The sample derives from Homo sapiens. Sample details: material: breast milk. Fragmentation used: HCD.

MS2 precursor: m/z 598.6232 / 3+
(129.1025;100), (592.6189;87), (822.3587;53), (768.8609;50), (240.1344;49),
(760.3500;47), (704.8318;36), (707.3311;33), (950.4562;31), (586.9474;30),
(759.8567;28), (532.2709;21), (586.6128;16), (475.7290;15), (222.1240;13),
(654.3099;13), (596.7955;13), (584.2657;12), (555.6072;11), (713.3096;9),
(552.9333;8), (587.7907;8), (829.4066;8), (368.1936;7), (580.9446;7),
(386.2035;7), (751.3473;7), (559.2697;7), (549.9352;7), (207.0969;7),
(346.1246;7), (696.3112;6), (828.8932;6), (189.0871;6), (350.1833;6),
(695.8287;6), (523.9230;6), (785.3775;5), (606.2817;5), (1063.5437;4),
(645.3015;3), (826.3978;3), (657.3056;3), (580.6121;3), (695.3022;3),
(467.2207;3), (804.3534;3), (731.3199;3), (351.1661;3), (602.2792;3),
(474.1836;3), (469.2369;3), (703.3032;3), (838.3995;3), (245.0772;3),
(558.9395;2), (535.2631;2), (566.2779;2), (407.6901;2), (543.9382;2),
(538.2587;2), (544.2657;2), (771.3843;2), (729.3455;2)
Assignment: EKQTDEIKDTRNEST
How sure: confident
Other possibilities: n/a
Formula: C71H120N22O32; Calculated monoisotopic mass: 1792.8439 Da; Explained intensity: 71%; Protein: Alpha-S1-casein (CSN1S1, P47710); Residues: 58-72; Species: Homo sapiens; Measured neutral mass: 1792.848 Da
Peak labels:
(129.1025;100) <unassigned>, (592.6189;87) <p-H2O+++>, (822.3587;53) <y7>, (768.8609;50) <y13++>, (240.1344;49) <b2-H2O>,
(760.3500;47) <y13-NH3++>, (704.8318;36) <y12++>, (707.3311;33) <y6>, (950.4562;31) <y8>, (586.9474;30) <unassigned>,
(759.8567;28) <y13-H2O++>, (532.2709;21) <y9++>, (586.6128;16) <unassigned>, (475.7290;15) <y8++>, (222.1240;13) <unassigned>,
(654.3099;13) <y11++>, (596.7955;13) <y10++>, (584.2657;12) <b5-H2O>, (555.6072;11) <y14+++>, (713.3096;9) <b6-H2O>,
(552.9333;8) <unassigned>, (587.7907;8) <y10-H2O++>, (829.4066;8) <unassigned>, (368.1936;7) <b3-H2O>, (580.9446;7) <unassigned>,
(386.2035;7) <b3>, (751.3473;7) <unassigned>, (559.2697;7) <unassigned>, (549.9352;7) <unassigned>, (207.0969;7) <y2>,
(346.1246;7) <int. TDE>, (696.3112;6) <y12-NH3++>, (828.8932;6) <b14-H2O++>, (189.0871;6) <y2-H2O>, (350.1833;6) <unassigned>,
(695.8287;6) <y12-H2O++>, (523.9230;6) <unassigned>, (785.3775;5) <b13-H2O++>, (606.2817;5) <y5>, (1063.5437;4) <y9>,
(645.3015;3) <y11-H2O++>, (826.3978;3) <b7-H2O>, (657.3056;3) <unassigned>, (580.6121;3) <unassigned>, (695.3022;3) <unassigned>,
(467.2207;3) <y8-NH3++>, (804.3534;3) <y7-H2O>, (731.3199;3) <b6>, (351.1661;3) <unassigned>, (602.2792;3) <b5>,
(474.1836;3) <int. QTDE>, (469.2369;3) <b4-H2O>, (703.3032;3) <unassigned>, (838.3995;3) <unassigned>, (245.0772;3) <int. DE>,
(558.9395;2) <unassigned>, (535.2631;2) <b9-H2O++>, (566.2779;2) <unassigned>, (407.6901;2) <unassigned>, (543.9382;2) <unassigned>,
(538.2587;2) <unassigned>, (544.2657;2) <b9++>, (771.3843;2) <unassigned>, (729.3455;2) <unassigned>